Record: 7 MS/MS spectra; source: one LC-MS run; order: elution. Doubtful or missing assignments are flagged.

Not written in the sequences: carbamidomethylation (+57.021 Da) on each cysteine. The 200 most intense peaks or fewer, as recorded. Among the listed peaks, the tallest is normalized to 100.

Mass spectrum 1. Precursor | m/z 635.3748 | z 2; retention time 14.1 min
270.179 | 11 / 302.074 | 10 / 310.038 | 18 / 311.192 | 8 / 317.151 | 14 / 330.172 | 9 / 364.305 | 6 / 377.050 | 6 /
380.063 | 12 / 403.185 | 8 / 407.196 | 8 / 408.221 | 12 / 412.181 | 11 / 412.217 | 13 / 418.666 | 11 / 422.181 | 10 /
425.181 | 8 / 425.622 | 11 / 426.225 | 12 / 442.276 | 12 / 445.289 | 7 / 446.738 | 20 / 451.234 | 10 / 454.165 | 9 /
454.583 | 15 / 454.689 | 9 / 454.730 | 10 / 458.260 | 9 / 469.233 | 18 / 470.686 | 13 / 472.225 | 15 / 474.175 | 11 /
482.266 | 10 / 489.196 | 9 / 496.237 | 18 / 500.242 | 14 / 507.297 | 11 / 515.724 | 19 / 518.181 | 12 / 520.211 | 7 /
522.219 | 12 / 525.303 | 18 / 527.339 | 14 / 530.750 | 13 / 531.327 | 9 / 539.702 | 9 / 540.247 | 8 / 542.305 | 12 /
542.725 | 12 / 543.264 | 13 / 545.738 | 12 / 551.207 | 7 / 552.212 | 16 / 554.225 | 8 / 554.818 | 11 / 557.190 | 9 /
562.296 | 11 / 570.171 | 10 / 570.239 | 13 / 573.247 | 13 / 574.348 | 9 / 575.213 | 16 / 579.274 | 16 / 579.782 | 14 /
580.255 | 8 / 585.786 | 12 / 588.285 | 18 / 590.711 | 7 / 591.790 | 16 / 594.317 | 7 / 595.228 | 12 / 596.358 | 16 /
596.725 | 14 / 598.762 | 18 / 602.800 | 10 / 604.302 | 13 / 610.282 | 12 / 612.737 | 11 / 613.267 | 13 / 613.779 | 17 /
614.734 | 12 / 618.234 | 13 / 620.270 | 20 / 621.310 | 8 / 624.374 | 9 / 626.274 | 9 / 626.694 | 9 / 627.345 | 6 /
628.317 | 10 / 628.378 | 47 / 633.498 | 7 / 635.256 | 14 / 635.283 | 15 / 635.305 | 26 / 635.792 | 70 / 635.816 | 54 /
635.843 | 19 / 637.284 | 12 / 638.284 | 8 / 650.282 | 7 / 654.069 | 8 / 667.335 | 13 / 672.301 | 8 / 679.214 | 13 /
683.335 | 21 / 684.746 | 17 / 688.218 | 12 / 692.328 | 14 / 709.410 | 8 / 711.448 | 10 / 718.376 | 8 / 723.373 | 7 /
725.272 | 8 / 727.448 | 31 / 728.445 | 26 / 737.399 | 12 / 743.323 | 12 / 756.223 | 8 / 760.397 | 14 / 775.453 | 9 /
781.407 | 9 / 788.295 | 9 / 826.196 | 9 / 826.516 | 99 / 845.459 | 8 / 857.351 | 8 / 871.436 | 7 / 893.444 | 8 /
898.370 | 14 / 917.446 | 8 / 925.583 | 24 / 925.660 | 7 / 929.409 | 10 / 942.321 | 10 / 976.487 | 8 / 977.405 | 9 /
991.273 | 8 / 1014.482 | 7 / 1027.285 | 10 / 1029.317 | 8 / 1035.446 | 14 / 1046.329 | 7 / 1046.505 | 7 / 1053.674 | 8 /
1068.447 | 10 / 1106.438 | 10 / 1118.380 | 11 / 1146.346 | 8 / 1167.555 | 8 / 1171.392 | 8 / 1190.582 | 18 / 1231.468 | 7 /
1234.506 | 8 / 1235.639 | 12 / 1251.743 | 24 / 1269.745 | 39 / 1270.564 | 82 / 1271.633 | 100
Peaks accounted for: 826.516 (y8) | 628.378 (y6) | 727.448 (y7) | 728.445 (y7 iso1) | 925.583 (y9) | 525.303 (b5-H2O) | 527.339 (y10++) | 442.276 (y4-H2O) | 531.327 (y5) | 624.374 (b6-H2O) | 1053.674 (y10)
Candidates, best first:
1) ESKVVVPAQGKK: strong

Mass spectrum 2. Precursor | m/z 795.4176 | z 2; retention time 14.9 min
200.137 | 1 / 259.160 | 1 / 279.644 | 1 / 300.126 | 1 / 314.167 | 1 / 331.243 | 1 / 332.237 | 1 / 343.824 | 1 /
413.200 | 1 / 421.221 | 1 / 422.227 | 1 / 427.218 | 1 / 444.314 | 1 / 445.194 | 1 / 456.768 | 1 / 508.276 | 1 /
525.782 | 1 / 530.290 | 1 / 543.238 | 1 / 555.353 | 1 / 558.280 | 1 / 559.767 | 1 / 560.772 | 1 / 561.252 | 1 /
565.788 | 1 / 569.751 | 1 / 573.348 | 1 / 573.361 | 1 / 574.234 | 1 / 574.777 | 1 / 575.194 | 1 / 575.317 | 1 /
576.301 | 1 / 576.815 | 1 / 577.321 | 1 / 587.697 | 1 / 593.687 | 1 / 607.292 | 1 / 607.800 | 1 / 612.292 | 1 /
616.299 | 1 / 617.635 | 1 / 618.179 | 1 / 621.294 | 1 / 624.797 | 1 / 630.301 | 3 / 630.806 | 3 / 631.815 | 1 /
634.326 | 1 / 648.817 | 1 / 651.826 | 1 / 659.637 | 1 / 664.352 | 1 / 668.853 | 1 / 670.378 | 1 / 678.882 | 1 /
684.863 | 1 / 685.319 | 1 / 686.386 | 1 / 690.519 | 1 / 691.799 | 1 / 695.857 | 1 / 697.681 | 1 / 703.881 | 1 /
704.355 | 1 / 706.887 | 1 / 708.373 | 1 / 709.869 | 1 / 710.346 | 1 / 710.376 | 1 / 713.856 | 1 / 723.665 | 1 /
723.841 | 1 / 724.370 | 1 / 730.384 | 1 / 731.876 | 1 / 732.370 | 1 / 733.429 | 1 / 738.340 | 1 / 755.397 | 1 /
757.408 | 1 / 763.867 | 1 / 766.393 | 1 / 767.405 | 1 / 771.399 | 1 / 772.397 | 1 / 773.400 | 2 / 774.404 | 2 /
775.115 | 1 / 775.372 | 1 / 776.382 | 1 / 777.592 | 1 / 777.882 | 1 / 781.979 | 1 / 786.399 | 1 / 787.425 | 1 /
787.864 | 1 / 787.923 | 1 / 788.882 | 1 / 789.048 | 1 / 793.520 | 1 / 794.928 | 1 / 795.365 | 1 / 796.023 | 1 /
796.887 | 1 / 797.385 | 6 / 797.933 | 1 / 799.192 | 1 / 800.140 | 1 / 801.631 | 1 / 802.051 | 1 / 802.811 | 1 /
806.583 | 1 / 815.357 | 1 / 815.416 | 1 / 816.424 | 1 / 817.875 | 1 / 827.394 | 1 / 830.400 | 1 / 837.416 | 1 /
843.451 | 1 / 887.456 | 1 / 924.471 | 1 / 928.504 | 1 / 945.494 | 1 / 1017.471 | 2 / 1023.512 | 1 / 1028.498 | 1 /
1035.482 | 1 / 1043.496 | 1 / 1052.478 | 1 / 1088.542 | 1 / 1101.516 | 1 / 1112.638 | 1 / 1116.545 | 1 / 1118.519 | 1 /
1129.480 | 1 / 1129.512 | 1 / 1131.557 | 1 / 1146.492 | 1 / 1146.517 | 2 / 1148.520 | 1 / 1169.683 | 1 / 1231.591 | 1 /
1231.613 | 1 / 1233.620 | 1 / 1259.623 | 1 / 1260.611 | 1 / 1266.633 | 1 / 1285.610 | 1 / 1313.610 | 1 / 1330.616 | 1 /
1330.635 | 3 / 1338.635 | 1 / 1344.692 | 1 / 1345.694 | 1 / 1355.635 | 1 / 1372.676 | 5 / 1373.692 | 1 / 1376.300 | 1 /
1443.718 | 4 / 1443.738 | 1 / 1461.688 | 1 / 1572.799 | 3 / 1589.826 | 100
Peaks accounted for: 1589.826 (precursor) | 1372.676 (b11) | 1443.718 (b12) | 630.301 (b10++) | 630.806 (b10++ iso1) | 1146.517 (b9) | 1017.471 (b8) | 1344.692 (a11) | 786.399 (precursor-H2O++) | 573.361 (y5) | 444.314 (y4) | 558.280 (b4) | 713.856 (b12-NH3++) | 621.294 (b10-H2O++) | 815.416 (b6) | 1355.635 (b11-NH3) | 200.137 (y2-H2O) | 816.424 (b6 iso1) | 757.408 (y7-H2O) | 1129.480 (b9-NH3) | 555.353 (y5-H2O) | 1345.694 (a11 iso1) | 508.276 (y9-NH3++) | 1118.519 (a9) | 421.221 (b3) | 576.301 (y10-H2O++) | 670.378 (y6-H2O)
Candidates, best first:
1) RTYHKESDELIAK: strong

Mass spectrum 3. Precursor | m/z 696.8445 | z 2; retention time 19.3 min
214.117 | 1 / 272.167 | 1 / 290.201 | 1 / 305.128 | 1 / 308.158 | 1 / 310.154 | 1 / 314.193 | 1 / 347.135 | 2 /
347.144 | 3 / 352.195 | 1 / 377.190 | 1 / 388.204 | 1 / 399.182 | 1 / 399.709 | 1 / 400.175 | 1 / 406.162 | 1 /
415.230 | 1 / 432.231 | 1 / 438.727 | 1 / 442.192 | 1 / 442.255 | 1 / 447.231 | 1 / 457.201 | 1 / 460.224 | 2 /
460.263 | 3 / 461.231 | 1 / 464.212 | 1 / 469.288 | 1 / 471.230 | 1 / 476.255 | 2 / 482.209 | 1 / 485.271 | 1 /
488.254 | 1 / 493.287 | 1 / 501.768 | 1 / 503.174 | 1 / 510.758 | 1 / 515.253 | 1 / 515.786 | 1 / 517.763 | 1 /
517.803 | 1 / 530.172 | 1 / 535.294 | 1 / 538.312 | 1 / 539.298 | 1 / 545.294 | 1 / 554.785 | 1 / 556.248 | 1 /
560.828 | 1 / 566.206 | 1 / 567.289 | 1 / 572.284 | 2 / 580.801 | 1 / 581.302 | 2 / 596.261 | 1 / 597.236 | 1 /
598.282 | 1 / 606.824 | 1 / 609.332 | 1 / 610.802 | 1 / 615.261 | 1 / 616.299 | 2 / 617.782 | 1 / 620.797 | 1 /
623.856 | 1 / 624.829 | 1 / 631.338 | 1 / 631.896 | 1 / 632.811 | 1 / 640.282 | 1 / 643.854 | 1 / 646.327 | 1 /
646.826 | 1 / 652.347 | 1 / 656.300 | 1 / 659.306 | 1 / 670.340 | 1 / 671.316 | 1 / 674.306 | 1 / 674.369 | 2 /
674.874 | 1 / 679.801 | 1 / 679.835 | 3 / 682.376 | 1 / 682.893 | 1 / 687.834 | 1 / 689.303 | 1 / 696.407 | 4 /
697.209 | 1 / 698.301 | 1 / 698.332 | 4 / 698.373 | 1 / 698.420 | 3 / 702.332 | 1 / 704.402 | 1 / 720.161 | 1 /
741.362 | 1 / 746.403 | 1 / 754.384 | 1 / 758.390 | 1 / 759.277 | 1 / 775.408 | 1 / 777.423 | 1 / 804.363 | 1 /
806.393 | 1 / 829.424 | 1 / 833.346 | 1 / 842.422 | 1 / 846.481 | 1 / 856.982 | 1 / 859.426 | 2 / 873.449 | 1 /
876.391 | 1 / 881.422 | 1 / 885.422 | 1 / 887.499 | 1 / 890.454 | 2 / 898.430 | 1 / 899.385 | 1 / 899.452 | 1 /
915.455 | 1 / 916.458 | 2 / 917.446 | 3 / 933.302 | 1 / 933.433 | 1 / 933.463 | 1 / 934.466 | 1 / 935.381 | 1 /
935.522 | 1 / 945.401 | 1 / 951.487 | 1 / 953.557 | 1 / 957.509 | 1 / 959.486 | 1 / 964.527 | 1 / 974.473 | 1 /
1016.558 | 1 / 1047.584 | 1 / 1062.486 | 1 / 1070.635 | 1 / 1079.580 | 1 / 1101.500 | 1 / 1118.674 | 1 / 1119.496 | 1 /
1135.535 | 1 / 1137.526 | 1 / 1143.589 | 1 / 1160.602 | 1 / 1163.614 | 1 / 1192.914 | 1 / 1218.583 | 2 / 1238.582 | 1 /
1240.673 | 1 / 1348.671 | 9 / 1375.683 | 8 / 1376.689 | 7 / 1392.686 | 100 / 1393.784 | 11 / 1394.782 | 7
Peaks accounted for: 1392.686 (precursor) | 460.263 (y3) | 859.426 (y7-NH3) | 1218.583 (b11) | 347.135 (b3) | 916.458 (y8-NH3) | 572.284 (y4-NH3) | 460.224 (b4) | 438.727 (y7++) | 758.390 (y6-NH3) | 687.834 (precursor-H2O++) | 1160.602 (y10) | 1143.589 (y10-NH3) | 933.433 (b9) | 659.306 (y5-NH3) | 580.801 (y10++) | 775.408 (y6) | 646.327 (y11++) | 646.826 (y11++ iso1) | 461.231 (b4 iso1) | 388.204 (y6++) | 933.463 (y8) | 314.193 (y2-NH3) | 442.255 (y3-H2O) | 1062.486 (b10) | 915.455 (y8-H2O)
Candidates, best first:
1) TMNLGTVSEERR: strong

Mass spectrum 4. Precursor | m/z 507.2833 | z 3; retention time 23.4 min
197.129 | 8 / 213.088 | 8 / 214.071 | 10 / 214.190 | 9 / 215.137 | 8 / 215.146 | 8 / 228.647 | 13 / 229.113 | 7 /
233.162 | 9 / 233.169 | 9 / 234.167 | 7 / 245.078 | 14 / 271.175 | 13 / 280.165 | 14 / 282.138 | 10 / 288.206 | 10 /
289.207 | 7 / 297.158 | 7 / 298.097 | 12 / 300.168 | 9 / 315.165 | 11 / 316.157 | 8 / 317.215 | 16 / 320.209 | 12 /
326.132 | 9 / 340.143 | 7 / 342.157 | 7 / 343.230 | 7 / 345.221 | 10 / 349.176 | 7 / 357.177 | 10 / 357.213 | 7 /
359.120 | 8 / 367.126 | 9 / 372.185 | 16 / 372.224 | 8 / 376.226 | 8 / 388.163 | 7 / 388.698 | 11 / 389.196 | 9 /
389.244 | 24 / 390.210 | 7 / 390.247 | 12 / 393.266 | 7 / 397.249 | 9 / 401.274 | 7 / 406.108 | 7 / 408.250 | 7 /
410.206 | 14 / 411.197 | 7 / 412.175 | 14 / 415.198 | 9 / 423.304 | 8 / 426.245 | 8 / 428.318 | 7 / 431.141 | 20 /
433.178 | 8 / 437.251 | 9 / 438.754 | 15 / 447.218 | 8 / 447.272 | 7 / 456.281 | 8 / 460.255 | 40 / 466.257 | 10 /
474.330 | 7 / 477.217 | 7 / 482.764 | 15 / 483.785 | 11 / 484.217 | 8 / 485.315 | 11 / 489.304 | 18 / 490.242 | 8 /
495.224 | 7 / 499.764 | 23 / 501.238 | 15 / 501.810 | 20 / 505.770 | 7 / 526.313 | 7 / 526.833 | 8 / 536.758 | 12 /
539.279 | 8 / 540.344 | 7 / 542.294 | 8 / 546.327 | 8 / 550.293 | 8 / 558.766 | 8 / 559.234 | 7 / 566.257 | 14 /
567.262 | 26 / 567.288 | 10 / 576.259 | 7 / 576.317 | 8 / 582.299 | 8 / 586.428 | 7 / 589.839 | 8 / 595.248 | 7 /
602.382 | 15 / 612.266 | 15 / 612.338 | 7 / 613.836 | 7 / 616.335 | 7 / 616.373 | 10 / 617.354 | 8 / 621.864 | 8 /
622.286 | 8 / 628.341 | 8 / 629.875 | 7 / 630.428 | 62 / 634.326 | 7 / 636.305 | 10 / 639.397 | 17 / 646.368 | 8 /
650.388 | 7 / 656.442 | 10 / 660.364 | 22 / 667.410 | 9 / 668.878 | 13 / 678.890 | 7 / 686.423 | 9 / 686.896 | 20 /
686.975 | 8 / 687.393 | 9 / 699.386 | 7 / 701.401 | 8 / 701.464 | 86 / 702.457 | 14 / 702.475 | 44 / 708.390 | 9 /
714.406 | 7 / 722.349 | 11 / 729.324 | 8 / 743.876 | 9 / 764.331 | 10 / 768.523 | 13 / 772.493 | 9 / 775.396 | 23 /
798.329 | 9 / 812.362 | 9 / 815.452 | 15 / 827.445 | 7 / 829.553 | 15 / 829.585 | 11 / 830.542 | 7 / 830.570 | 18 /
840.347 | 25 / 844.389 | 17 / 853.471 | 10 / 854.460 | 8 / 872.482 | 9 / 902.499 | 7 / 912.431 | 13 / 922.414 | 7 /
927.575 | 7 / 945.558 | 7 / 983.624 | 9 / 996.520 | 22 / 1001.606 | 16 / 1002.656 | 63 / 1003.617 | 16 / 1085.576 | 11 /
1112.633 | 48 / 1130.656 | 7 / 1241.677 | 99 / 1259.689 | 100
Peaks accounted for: 1259.689 (y11) | 1241.677 (y11-H2O) | 701.464 (y6) | 630.428 (y5) | 1112.633 (y10-H2O) | 389.244 (y3) | 431.141 (internal EEGD) | 686.896 (y12++) | 372.185 (b3-H2O) | 1001.606 (y9) | 829.553 (y7) | 501.238 (b4-H2O) | 410.206 (b7++) | 271.175 (y2-NH3) | 390.247 (y3 iso1) | 485.315 (y4-NH3) | 315.165 (internal DKA) | 288.206 (y2) | 233.162 (a2) | 687.393 (y12++ iso1) | 372.224 (y3-NH3) | 576.259 (b5) | 927.575 (y8-NH3) | 1130.656 (y10) | 343.230 (internal KIT)
Candidates, best first:
1) FLEEGDKAKITLR: very strong

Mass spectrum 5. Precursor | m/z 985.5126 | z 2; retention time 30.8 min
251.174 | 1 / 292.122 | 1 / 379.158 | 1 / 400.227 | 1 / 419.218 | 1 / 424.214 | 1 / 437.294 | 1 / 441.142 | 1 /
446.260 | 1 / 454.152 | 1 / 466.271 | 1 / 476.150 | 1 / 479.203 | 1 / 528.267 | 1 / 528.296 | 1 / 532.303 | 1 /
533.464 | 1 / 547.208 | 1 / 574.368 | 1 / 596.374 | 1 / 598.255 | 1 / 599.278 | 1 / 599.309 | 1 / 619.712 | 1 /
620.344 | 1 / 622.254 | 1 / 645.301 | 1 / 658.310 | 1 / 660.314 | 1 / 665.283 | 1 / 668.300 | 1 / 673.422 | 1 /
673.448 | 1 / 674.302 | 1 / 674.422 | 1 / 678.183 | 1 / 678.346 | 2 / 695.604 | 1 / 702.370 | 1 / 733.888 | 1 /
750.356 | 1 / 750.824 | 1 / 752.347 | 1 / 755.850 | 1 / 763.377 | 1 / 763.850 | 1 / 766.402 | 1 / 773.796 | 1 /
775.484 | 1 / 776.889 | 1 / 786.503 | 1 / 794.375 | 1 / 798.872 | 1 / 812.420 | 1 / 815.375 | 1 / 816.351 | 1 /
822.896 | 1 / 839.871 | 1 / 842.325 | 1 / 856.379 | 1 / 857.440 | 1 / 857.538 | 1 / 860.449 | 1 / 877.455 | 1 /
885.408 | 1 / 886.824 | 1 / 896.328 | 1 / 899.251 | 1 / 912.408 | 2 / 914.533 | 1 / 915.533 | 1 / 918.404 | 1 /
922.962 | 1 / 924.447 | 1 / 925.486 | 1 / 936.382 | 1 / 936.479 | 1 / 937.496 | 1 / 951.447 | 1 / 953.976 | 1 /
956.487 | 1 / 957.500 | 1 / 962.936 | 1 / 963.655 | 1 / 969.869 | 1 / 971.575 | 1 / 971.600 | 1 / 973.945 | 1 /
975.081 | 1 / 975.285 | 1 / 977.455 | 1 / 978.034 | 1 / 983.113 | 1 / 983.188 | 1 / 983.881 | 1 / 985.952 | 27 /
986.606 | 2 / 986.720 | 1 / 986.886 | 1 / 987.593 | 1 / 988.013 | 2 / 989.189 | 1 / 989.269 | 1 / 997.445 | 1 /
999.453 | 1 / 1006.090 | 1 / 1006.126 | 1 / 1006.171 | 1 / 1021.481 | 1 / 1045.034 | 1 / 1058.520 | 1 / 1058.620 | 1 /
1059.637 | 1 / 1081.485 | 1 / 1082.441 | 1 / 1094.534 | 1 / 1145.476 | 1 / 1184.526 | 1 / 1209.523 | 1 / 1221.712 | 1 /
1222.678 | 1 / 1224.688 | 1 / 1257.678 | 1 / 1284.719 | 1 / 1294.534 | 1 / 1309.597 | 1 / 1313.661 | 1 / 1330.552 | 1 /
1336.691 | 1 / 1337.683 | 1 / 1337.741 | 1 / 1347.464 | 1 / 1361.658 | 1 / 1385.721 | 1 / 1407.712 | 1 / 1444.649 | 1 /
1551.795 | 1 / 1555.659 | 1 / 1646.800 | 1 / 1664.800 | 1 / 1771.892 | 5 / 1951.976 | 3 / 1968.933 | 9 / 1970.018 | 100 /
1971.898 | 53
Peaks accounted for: 1970.018 (precursor) | 1771.892 (y16) | 912.408 (b8) | 673.422 (y6) | 877.455 (y16-H2O++) | 786.503 (y7) | 674.422 (y6 iso1) | 971.600 (y9) | 1336.691 (y12) | 1337.683 (y12 iso1) | 1058.620 (y10) | 999.453 (b9) | 857.538 (y8) | 1184.526 (b11) | 1551.795 (y14)
Candidates, best first:
1) VVGYSQDYSNAIVEAVKK: weak

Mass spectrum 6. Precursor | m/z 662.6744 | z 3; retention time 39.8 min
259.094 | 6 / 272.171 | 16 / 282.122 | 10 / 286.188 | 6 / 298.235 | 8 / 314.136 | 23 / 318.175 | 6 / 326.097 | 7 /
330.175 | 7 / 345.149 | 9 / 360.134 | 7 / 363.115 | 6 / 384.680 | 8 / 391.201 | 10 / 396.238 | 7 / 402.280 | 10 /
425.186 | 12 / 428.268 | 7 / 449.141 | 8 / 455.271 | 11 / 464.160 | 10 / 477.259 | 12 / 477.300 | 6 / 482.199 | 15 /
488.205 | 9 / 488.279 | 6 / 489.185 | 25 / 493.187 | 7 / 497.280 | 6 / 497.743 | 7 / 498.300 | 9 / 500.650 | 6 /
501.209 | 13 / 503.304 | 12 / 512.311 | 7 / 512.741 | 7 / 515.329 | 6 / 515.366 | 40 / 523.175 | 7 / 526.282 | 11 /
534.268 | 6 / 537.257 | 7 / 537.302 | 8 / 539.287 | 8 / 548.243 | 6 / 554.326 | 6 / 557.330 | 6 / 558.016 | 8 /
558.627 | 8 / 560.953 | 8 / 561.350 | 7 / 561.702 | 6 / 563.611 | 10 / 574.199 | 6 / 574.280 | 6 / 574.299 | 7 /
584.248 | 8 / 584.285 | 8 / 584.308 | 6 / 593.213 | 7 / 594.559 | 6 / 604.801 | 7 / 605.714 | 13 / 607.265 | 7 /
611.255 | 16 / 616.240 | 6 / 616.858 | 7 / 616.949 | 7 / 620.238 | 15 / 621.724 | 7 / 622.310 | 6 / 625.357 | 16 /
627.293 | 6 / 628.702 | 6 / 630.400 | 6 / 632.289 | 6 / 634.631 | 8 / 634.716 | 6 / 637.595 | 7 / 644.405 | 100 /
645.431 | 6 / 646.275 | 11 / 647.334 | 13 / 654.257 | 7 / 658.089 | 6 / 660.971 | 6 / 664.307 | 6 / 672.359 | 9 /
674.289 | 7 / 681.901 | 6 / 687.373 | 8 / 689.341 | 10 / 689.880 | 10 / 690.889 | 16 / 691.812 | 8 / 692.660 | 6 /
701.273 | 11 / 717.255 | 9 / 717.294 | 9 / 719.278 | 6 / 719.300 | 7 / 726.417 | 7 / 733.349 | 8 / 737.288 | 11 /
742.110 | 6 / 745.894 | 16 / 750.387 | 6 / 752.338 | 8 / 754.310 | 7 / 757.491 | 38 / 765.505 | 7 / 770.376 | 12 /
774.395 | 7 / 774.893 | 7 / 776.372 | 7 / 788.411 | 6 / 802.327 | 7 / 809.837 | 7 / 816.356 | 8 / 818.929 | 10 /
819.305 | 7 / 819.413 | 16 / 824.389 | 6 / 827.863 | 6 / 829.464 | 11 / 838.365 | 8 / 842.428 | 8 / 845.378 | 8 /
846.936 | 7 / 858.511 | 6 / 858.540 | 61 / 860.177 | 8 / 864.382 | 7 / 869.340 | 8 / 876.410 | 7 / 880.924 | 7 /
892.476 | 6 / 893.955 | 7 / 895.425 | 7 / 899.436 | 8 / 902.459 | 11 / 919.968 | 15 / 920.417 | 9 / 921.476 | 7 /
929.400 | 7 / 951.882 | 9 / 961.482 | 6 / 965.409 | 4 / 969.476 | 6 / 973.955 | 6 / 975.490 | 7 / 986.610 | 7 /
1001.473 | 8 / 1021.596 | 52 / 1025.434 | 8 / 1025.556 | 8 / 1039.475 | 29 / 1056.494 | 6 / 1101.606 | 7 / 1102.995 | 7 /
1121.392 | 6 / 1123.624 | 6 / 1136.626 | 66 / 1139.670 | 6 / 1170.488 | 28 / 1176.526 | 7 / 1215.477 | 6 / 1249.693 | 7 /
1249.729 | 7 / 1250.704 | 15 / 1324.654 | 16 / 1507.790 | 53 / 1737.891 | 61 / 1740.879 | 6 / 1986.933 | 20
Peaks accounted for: 644.405 (y5) | 1136.626 (y9) | 1737.891 (y14) | 858.540 (y7) | 1507.790 (y12) | 1021.596 (y8) | 515.366 (y4) | 757.491 (y6) | 745.894 (y12-NH3++) | 625.357 (y10++) | 919.968 (y15++) | 737.288 (b6) | 818.929 (y13++) | 402.280 (y3) | 689.880 (y11++) | 498.300 (internal ELVR) | 1249.693 (y10) | 719.278 (b6-H2O) | 286.188 (y2-NH3) | 965.409 (b8)
Candidates, best first:
1) FTTEEEIDYTIELVRK: very strong

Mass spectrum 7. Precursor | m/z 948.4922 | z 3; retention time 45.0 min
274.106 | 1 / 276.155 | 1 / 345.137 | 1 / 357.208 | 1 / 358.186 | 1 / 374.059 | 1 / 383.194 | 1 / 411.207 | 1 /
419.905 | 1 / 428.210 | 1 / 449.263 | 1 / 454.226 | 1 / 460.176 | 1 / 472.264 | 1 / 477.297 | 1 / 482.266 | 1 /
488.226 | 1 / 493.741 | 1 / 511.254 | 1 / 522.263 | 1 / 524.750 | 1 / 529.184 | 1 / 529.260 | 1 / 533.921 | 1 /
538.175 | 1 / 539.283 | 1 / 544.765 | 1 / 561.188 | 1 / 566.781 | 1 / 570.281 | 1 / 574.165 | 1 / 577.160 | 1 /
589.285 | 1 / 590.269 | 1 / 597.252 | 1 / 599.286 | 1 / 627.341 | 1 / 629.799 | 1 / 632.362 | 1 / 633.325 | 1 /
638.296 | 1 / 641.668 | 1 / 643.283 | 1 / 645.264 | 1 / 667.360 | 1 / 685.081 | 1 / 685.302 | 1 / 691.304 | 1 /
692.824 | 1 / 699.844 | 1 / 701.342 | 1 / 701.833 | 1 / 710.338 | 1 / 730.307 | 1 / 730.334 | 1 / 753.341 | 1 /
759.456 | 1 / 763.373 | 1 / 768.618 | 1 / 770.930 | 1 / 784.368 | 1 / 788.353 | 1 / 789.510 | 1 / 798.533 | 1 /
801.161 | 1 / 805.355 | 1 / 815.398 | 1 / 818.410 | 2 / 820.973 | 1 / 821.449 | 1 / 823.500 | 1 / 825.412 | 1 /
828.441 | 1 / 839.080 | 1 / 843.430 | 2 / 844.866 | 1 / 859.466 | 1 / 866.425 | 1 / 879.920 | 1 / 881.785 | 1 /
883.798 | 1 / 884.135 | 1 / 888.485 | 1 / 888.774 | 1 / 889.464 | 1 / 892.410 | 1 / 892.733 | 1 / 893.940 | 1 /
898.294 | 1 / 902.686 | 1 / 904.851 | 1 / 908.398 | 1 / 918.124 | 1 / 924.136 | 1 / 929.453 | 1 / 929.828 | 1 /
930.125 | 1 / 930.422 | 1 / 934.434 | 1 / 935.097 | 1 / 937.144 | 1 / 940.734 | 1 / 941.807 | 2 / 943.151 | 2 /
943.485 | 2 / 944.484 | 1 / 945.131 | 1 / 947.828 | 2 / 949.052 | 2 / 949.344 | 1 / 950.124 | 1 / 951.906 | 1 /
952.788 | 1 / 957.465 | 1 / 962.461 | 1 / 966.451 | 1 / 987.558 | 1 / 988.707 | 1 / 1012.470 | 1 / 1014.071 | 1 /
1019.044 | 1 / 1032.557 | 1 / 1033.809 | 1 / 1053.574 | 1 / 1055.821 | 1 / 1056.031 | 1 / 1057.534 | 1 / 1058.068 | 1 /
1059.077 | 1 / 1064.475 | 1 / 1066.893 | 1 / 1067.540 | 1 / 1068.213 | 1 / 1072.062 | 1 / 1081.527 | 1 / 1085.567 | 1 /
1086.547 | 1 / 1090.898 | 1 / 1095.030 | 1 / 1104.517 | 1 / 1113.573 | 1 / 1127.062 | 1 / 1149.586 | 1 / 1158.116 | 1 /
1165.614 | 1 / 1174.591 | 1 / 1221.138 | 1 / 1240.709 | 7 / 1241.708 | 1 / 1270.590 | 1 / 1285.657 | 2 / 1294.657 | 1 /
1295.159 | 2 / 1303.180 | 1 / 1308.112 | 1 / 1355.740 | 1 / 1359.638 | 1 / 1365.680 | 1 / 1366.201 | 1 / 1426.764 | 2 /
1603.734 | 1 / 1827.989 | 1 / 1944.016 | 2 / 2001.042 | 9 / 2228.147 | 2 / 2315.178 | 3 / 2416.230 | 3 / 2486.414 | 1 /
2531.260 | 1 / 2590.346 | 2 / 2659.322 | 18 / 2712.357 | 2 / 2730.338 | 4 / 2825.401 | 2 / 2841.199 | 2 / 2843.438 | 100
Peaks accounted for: 2843.438 (precursor) | 2659.322 (y26) | 2001.042 (y19) | 1240.709 (y11) | 2730.338 (y27) | 2315.178 (y22) | 2416.230 (y23) | 1944.016 (y18) | 2228.147 (y21) | 2712.357 (y27-H2O) | 1426.764 (y13) | 843.430 (b9) | 1285.657 (y25-H2O++) | 825.412 (b9-H2O) | 2531.260 (y24) | 759.456 (y6) | 987.558 (y8) | 529.260 (b6) | 1158.116 (y22++) | 1365.680 (y27++) | 511.254 (b6-H2O) | 428.210 (b5) | 276.155 (y2) | 1149.586 (y22-NH3++) | 1294.657 (y25++) | 888.485 (y7) | 730.334 (b8) | 357.208 (internal VEK) | 1603.734 (b17) | 345.137 (internal AGDT) | 1355.740 (y12) | 1241.708 (y11 iso1)
Candidates, best first:
1) IAAGDTSNLGDTSTLADPGVVEKLLEEK: strong

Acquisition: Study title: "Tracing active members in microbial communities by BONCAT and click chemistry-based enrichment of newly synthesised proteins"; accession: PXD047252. The study's record names Saccharomyces cerevisiae and Escherichia coli str. K-12 substr. W3110. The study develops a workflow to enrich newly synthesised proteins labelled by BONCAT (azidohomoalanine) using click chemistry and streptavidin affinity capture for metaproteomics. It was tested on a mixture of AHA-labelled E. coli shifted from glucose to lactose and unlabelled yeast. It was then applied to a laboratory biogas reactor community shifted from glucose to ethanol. Sample details: extract: newly synthesised protein eluate (amino acid-blocked streptavidin beads). Protein digestion was performed with trypsin. Instrument for these spectra: Bruker Daltonics timsTOF series.